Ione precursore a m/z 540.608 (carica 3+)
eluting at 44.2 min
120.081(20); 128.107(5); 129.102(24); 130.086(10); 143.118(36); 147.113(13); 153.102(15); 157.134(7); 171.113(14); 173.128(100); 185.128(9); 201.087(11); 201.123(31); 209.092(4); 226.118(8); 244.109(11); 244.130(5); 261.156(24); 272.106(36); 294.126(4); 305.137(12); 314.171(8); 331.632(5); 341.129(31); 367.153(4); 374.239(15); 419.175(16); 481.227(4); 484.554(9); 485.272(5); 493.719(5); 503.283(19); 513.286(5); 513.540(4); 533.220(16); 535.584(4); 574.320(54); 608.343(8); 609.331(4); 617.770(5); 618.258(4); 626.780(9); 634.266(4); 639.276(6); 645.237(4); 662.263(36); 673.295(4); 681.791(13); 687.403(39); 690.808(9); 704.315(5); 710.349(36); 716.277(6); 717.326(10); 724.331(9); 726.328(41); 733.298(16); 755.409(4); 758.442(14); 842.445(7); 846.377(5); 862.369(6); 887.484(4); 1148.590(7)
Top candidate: no reliable match

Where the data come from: Cleaved with trypsin. Dissociation method: HCD.